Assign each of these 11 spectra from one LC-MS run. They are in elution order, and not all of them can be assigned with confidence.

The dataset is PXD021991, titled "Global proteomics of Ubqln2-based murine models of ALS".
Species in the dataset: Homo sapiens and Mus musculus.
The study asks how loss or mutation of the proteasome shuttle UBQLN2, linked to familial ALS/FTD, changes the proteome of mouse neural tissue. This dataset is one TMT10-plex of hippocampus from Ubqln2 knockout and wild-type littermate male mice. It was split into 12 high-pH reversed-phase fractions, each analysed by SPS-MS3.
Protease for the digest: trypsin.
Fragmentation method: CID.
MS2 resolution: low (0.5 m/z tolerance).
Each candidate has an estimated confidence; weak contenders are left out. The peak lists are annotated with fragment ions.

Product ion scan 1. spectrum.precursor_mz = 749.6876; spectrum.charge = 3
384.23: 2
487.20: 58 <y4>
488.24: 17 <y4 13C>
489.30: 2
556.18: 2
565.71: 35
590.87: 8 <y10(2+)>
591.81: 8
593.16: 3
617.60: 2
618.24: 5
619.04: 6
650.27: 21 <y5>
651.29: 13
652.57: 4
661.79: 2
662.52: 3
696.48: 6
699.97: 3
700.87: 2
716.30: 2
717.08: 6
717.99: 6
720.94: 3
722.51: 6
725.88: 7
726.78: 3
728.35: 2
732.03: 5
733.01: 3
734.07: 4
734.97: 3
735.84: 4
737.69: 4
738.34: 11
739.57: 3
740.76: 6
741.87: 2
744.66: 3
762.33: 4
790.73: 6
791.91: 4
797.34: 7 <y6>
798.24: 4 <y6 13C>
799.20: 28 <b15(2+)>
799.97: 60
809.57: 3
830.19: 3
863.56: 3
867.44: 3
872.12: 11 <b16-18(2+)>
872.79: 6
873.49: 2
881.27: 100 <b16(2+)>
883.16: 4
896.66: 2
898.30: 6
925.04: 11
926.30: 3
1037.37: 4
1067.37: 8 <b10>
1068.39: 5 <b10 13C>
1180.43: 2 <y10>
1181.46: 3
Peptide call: [TMT6plex]-SGSSSSSSGNPASQFYPQSR [90%]
Modified residues: a TMT 6/10/11-plex tag on the N-terminus
Chemical formula: C90[13C]4H144N27[15N]O36
Protein match: Kinesin-like protein KIF3B (Kif3b, Q61771)
Residues: 723-742
Precursor neutral mass: 2246.041 Da

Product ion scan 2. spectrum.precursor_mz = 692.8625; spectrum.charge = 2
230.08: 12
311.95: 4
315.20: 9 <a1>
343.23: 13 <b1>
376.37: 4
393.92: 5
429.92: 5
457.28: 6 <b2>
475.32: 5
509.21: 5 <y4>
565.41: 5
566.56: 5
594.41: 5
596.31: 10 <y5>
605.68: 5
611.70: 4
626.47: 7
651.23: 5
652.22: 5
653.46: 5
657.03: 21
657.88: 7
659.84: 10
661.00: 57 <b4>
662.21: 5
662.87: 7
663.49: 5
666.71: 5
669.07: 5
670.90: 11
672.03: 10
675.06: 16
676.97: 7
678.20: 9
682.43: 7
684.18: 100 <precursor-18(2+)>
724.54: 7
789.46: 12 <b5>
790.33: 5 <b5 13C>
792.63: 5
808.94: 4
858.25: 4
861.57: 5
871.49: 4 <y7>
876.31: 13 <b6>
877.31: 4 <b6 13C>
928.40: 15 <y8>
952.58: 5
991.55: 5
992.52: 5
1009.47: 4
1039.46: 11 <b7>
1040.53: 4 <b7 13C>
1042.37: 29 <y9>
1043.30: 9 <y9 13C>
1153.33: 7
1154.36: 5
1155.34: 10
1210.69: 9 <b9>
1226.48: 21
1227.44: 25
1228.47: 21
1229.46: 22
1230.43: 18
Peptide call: [TMT6plex]-LNGFQSYNGR [99%]
Modified residues: a TMT 6/10/11-plex tag on the N-terminus
Chemical formula: C58[13C]4H94N17[15N]O18
Protein match: Apoptosis-stimulating of p53 protein 1 (Ppp1r13b, Q62415)
Residues: 250-259
Precursor neutral mass: 1383.710 Da

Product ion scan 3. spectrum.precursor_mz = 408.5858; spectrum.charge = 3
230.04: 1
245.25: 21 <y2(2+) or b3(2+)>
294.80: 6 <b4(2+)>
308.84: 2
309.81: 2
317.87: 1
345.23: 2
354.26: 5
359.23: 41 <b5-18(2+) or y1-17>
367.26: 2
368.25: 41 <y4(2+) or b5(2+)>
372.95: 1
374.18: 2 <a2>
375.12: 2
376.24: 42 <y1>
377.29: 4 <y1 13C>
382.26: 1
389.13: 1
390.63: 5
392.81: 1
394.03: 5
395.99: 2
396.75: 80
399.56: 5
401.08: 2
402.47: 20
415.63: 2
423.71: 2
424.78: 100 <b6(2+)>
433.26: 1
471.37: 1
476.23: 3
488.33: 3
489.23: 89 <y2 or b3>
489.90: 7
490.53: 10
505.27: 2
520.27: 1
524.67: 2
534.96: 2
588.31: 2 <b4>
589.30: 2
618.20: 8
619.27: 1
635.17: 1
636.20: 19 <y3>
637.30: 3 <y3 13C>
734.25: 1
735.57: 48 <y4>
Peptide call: [TMT6plex]-DGSVFLK[TMT6plex] [75%]; alternatively [TMT6plex]-DGSVFIK[TMT6plex] [15%]
Precursor neutral mass: 1222.736 Da

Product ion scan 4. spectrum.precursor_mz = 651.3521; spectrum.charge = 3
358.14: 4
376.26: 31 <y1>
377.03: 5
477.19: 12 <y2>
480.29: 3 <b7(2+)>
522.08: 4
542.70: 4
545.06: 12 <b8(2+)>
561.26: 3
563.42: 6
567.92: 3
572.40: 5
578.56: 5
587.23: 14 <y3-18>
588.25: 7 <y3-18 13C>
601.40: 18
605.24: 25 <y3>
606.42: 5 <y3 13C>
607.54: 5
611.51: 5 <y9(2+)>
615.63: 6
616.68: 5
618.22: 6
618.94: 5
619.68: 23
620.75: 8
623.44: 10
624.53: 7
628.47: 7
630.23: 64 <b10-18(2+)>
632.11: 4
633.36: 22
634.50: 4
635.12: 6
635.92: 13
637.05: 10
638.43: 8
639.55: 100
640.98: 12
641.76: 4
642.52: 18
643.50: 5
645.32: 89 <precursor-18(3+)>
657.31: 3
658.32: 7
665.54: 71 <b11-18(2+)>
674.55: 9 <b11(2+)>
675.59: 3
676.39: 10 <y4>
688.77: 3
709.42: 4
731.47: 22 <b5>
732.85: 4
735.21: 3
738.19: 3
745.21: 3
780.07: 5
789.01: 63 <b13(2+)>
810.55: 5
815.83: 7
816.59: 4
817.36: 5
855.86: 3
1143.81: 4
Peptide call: [TMT6plex]-ASTLEPMESTAQTK[TMT6plex] [99%]
Modified residues: a TMT 6/10/11-plex tag on the N-terminus and a TMT 6/10/11-plex tag on K14
Chemical formula: C77[13C]8H144N18[15N]2O29S
Protein match: Potassium voltage gated channel, Shaw-related subfamily, member 2 (Kcnc2, A0A1W2P796)
Residues: 598-611
Precursor neutral mass: 1951.034 Da

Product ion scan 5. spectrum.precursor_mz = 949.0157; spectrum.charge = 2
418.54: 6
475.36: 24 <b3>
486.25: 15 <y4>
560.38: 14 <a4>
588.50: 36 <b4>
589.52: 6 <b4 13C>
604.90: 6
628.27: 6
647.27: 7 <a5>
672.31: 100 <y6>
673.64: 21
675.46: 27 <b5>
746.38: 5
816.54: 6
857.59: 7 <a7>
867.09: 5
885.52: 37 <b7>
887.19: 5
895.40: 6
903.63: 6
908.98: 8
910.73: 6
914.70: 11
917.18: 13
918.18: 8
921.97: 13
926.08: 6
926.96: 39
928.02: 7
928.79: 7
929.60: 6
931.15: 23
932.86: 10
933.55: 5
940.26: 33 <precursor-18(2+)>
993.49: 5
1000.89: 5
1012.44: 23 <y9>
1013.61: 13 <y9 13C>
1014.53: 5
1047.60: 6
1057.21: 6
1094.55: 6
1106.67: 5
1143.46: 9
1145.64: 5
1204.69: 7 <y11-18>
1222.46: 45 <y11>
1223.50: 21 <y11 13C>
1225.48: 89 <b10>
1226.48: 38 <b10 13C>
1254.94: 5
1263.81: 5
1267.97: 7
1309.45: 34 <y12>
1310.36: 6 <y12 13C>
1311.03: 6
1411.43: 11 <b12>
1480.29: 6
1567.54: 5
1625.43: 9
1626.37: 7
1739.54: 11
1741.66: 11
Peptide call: [TMT6plex]-TSGISPLPQDGELTPR [99%]
Modified residues: a TMT 6/10/11-plex tag on the N-terminus
Chemical formula: C79[13C]4H138N21[15N]O28
Precursor neutral mass: 1896.017 Da

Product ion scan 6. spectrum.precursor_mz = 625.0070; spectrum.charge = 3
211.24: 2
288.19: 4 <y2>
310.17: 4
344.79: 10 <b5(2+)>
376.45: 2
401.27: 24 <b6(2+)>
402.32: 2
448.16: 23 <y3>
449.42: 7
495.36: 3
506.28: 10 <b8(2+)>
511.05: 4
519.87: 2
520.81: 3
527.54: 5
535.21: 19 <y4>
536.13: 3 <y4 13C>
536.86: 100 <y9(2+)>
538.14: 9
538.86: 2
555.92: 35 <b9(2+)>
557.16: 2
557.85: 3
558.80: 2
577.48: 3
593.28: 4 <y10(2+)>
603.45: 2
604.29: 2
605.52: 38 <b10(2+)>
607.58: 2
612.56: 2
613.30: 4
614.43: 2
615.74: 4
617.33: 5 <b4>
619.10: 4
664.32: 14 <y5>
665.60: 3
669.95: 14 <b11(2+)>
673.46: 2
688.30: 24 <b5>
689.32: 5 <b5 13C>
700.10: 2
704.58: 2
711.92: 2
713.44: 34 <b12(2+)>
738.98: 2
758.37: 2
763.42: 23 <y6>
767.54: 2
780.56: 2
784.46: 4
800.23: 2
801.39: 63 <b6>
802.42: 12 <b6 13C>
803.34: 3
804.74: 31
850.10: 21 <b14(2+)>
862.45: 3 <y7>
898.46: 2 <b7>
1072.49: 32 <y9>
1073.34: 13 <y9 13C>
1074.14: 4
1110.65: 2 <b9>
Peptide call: [TMT6plex]-DSGQAIPLVVESC[Carbamidomethyl]IR [99%]
Modified residues: a TMT 6/10/11-plex tag on the N-terminus and carbamidomethylation on C13
Chemical formula: C77[13C]4H138N21[15N]O26S
Precursor neutral mass: 1871.999 Da

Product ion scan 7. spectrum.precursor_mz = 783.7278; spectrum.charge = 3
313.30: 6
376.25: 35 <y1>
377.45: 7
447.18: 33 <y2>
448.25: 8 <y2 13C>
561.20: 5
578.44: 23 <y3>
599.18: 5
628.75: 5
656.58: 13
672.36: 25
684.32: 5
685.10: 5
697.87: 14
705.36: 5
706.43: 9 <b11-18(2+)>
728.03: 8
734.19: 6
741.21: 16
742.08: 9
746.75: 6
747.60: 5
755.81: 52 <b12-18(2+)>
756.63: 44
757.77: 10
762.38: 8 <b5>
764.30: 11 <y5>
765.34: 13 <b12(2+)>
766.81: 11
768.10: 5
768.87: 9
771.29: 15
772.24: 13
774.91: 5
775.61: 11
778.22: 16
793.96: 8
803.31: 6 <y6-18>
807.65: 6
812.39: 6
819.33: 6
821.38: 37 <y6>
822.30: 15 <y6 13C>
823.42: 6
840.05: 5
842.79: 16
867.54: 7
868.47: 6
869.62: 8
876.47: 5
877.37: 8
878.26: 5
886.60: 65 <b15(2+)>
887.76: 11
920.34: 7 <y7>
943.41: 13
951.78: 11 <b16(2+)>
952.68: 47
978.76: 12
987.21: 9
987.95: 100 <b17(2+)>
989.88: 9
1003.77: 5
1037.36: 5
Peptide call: [TMT6plex]-LAC[Carbamidomethyl]TSC[Carbamidomethyl]TFATSVGDAMAK[TMT6plex] [90%]
Modified residues: a TMT 6/10/11-plex tag on the N-terminus, carbamidomethylation on C3, carbamidomethylation on C6 and a TMT 6/10/11-plex tag on K18
Chemical formula: C93[13C]8H167N23[15N]2O32S3
Protein match: Pogo transposable element with ZNF domain (Pogz, Q8BZH4)
Residues: 811-828
Precursor neutral mass: 2348.162 Da

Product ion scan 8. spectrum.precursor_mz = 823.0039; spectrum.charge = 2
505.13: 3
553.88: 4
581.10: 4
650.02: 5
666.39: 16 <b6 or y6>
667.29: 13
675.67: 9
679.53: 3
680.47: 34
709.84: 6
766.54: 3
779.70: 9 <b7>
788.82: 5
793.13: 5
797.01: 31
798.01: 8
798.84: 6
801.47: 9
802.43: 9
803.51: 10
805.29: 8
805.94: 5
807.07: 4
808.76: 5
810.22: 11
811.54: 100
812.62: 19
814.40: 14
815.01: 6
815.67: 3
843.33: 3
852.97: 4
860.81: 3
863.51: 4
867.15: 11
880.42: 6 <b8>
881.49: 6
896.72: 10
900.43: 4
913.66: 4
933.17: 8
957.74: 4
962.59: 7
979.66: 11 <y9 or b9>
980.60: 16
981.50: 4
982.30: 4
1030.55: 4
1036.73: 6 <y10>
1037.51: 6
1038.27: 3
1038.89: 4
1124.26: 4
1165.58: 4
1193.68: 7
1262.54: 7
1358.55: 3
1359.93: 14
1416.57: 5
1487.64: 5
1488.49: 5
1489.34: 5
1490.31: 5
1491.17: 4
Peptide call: [TMT6plex]-GPPGAGLTVPPALLR [90%]
Modified residues: a TMT 6/10/11-plex tag on the N-terminus
Chemical formula: C73[13C]4H130N19[15N]O19
Protein match: SH3 and multiple ankyrin repeat domains protein 1 (Shank1, D3YZU1)
Residues: 422-436
Precursor neutral mass: 1643.993 Da

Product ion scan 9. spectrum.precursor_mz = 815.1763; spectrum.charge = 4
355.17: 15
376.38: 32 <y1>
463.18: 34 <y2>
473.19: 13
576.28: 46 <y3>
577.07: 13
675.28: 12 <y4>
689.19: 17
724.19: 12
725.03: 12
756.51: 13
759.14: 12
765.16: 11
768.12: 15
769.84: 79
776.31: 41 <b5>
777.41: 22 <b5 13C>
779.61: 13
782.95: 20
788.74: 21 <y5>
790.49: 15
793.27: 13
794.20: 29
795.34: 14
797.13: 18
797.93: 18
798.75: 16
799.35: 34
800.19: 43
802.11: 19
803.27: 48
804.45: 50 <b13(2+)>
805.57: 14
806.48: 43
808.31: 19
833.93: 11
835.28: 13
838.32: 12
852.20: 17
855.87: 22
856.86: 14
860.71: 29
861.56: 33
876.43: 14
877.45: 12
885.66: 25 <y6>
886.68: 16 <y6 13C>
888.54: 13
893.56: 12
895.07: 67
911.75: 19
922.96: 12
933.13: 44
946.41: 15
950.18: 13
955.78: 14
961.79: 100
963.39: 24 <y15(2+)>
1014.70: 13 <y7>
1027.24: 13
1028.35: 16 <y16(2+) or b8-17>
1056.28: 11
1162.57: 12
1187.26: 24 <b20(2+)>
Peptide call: [TMT6plex]-AQEAM[Oxidation]PATTGEDC[Carbamidomethyl]LPLQGQEPLVISK[TMT6plex] [90%]
Modified residues: a TMT 6/10/11-plex tag on the N-terminus, oxidation on M5, carbamidomethylation on C13 and a TMT 6/10/11-plex tag on K26
Chemical formula: C134[13C]8H235N33[15N]2O47S2
Protein match: Golgin subfamily A member 1 (Golga1, Q9CW79)
Residues: 557-582
Precursor neutral mass: 3256.676 Da

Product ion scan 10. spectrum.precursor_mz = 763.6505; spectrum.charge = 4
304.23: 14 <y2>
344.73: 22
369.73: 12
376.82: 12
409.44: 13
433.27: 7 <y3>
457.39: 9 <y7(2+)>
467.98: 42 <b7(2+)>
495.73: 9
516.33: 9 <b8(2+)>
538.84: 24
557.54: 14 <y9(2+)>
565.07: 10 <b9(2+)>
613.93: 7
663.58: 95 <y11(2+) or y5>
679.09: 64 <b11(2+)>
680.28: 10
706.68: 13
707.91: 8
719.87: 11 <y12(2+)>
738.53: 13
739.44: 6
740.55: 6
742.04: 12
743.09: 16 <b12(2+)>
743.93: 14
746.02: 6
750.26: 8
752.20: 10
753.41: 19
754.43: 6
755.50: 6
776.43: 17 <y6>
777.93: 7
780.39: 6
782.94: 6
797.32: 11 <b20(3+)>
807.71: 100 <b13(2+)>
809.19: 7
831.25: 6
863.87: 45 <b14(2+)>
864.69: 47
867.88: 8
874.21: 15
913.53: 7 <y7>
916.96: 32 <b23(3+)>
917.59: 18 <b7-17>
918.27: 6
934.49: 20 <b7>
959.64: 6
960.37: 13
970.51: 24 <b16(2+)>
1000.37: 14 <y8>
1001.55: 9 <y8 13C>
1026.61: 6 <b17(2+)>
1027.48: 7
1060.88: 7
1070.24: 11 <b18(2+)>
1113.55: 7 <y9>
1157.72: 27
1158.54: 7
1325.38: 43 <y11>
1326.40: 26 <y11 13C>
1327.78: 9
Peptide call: [TMT6plex]-GPRPPTVPPPMQELPDLSHLTEEER [98%]
Modified residues: a TMT 6/10/11-plex tag on the N-terminus
Chemical formula: C131[13C]4H216N35[15N]O42S
Precursor neutral mass: 3050.573 Da

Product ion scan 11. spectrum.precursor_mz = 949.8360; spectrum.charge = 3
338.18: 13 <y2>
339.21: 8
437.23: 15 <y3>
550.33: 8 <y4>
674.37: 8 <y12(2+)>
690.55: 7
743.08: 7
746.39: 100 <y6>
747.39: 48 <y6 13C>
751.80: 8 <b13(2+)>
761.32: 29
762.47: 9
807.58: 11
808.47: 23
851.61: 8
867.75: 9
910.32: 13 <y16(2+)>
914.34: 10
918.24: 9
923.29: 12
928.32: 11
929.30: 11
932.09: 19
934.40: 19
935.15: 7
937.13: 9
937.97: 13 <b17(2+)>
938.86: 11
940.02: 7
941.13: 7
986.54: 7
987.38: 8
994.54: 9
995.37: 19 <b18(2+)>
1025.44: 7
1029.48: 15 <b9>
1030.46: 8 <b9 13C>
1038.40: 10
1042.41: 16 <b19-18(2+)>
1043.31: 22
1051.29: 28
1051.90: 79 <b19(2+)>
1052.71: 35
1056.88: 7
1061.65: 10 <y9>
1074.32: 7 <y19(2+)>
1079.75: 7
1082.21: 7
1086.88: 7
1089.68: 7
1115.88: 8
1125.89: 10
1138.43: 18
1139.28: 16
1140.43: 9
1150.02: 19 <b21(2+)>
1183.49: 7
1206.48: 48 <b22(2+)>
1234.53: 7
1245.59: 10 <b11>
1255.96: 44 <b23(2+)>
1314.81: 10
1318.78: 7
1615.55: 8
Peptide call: [TMT6plex]-AAASLGDTLSEQQLGDSDIPVIVYR [90%]
Modified residues: a TMT 6/10/11-plex tag on the N-terminus
Chemical formula: C121[13C]4H204N31[15N]O43
Protein match: Arf-GAP with Rho-GAP domain, ANK repeat and PH domain-containing protein 1 (Arap1, Q4LDD4)
Residues: 954-978
Precursor neutral mass: 2846.486 Da